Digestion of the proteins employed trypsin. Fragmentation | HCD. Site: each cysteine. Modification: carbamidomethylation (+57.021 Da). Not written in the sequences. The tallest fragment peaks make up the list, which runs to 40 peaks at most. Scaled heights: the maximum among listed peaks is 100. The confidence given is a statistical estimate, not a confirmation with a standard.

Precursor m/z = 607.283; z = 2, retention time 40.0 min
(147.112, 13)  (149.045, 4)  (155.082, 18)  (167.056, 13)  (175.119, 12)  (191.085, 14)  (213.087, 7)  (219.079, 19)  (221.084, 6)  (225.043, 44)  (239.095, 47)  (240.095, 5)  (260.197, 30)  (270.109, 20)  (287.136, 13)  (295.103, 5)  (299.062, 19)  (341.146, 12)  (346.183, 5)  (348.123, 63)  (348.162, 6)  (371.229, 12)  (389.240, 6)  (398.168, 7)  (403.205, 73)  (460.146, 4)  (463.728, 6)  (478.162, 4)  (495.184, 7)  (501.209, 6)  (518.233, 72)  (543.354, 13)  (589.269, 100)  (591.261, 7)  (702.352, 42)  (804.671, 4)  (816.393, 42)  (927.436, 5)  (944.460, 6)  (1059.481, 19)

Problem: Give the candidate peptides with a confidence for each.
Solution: GPDQNLAN(+0.98)GGNR - 0.99

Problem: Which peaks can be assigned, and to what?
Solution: y1 +R (175.119) | y3 +GN (346.183) | y4 +G (403.205) | y5 +N(+0.98) (518.233) | y6 +A (589.269) | y7 +L (702.352) | y8 +N (816.393) | y9 +Q (944.460) | y10 +D (1059.481) | b2 +GP (155.082) | b3 +D (270.109) | b4 +Q (398.168) | y5-NH3 (501.209) | y9-NH3 (927.436) | b5-NH3 (495.184) | int PD (213.087) | int PDQ (341.146)

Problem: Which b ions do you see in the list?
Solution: b2, b3 and b4.

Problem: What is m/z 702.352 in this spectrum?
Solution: mz=702.352; ion=y7; description=the last 7 residues (LANGGNR), charge 1+

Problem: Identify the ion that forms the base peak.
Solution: The peak at m/z 589.269 is y6: the last 6 residues (ANGGNR), charge 1+.